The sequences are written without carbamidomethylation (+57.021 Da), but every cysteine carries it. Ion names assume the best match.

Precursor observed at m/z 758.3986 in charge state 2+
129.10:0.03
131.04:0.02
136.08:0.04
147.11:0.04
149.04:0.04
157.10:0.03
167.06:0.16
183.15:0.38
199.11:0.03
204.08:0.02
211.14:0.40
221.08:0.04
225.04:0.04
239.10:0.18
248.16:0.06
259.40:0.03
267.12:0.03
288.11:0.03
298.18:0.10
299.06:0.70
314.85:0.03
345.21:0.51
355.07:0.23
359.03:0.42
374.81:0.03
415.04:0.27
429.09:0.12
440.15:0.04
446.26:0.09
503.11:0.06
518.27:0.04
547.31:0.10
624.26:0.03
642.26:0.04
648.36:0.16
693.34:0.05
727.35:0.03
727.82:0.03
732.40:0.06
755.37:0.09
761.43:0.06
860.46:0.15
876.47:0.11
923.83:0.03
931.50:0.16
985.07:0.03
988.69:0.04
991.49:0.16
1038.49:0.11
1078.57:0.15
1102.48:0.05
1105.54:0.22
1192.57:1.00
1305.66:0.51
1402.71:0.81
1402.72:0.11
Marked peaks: 147.11 (y1) | 248.16 (y2) | 345.21 (y3) | 446.26 (y4) | 547.31 (y5) | 648.36 (y6) | 761.43 (y7) | 876.47 (y8) | 991.49 (y9) | 1105.54 (y10) | 1192.57 (y11) | 1305.66 (y12) | 1402.71 (y13) | 211.14 (b2) | 755.37 (b7) | 129.10 (y1-H2O) | 693.34 (y13-NH3²⁺) | 183.15 (a2) | 199.11 (TP internal) | 298.18 (PLS internal)
Peptide matches: {"IPLSNDDITTTPTK": "99%"}
Molecular formula: C65H110N16O25 | Monoisotopic mass: 1514.7828 Da | Precursor error: -0.1 ppm | Matched intensity: 58% | Cleavages seen: 13 of 13 | From protein: DNA polymerase (LOC113504395, A0A7E5WQL6) | Protein's organism: Trichoplusia ni | Precursor neutral mass: 1514.783 Da

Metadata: Species in the dataset: Spodoptera frugiperda and Trichoplusia ni. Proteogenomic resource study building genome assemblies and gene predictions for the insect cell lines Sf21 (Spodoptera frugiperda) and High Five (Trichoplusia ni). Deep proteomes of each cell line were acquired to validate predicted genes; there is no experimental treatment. The proteins had been digested by trypsin. Peaks come from MaxQuant's processed lists, in which most multiply charged fragments are given as 1+.